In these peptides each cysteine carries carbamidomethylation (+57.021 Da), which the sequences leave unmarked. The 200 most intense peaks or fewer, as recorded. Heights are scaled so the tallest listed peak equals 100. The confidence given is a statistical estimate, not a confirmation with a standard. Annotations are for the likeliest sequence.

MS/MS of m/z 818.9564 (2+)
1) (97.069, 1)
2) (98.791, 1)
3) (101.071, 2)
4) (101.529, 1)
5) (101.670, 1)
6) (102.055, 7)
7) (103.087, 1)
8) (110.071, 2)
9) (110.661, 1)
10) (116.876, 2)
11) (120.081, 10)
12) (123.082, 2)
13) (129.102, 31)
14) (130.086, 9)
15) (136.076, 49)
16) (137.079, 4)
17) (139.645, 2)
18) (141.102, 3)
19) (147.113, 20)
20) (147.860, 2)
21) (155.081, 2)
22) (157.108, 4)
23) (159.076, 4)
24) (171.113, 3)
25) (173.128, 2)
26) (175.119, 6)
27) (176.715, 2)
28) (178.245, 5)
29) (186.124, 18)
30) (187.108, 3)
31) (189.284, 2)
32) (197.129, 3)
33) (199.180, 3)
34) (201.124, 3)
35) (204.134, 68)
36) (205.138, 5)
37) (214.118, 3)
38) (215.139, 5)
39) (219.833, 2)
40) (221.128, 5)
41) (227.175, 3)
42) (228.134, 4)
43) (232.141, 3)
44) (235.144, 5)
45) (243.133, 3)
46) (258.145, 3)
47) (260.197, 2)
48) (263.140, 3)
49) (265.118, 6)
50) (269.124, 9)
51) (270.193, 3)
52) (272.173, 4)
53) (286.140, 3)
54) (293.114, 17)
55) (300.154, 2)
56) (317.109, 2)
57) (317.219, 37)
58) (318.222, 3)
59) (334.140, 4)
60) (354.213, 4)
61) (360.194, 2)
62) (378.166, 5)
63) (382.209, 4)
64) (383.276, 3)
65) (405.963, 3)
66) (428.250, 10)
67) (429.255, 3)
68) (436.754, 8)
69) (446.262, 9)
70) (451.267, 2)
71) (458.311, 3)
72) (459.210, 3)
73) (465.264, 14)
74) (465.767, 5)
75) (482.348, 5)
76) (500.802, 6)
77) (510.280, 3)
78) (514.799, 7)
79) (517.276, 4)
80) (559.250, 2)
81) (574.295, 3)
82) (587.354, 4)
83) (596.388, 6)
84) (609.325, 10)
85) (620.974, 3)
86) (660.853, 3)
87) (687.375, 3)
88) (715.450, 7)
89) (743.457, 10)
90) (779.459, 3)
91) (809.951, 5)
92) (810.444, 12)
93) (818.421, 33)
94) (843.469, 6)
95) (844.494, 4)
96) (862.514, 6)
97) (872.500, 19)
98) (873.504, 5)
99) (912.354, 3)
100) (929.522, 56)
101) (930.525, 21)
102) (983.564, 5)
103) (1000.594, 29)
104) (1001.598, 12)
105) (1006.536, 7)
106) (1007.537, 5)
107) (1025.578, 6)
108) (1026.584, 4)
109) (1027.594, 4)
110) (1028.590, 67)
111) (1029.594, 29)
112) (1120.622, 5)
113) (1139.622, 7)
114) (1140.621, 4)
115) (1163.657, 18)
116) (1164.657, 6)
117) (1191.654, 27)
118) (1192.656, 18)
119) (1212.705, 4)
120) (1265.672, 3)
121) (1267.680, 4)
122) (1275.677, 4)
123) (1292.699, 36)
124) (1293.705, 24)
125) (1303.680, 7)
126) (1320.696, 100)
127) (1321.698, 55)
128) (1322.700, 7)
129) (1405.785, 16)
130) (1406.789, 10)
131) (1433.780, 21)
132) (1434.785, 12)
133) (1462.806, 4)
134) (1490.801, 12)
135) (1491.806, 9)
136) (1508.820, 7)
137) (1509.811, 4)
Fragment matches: [(1320.70, "b12"), (204.13, "y2"), (1028.59, "b10"), (929.52, "b9"), (1321.70, "b12 13C"), (136.08, "imm(Y)"), (317.22, "y3"), (1292.70, "a12"), (129.10, "y1-H2O"), (1029.59, "b10 13C"), (1000.59, "a10"), (1191.65, "b11"), (1293.71, "a12 13C"), (1433.78, "b13"), (930.53, "b9 13C"), (147.11, "y1"), (872.50, "b8"), (186.12, "y2-H2O"), (1163.66, "a11"), (1192.66, "b11 13C"), (293.11, "int. YE"), (1405.79, "a13"), (465.26, "b9²⁺"), (1001.60, "a10 13C"), (1434.79, "b13 13C"), (810.44, "prec-NH3²⁺"), (1490.80, "b14"), (1406.79, "a13 13C"), (743.46, "b7"), (609.33, "y5"), (120.08, "imm(F)"), (428.25, "y4-H2O"), (130.09, "y1-NH3"), (446.26, "y4"), (1491.81, "b14 13C"), (436.75, "b8²⁺"), (102.06, "imm(E)"), (514.80, "b10²⁺"), (1303.68, "b12-NH3"), (1322.70, "b12 13C2"), (596.39, "b6"), (1164.66, "a11 13C"), (265.12, "int. YE-CO"), (465.77, "b9²⁺ 13C"), (205.14, "y2 13C"), (482.35, "b4"), (873.50, "b8 13C"), (215.14, "int. EI-CO"), (235.14, "int. VY-CO"), (809.95, "prec-H2O²⁺"), (334.14, "int. GFE"), (1462.81, "y14-H2O"), (137.08, "imm(Y) 13C"), (214.12, "int. VGG"), (270.19, "b2"), (263.14, "int. VY"), (243.13, "int. EI"), (286.14, "int. EGV"), (429.26, "y4-H2O 13C"), (383.28, "b3"), (187.11, "y2-NH3"), (171.11, "int. IG"), (318.22, "y3 13C"), (660.85, "b12²⁺"), (227.18, "int. LI"), (199.18, "int. LI-CO"), (300.15, "int. EIG")]
Candidate peptides:
- RLIVGGFEGVYEIGK [0.99]
Modified residues: none | Calculated monoisotopic mass: 1635.8984 Da | Explained intensity: 79% | From protein: Lysine--tRNA ligase (lysS, A0A2D3L5L2) | Location: 244-258 | Protein's organism: Prevotella intermedia

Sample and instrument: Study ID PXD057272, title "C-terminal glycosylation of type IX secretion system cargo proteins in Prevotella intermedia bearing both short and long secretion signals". Source organism: Prevotella intermedia ATCC 25611 = DSM 20706. The digest was prepared with trypsin. Acquisition was done on Orbitrap Fusion Lumos.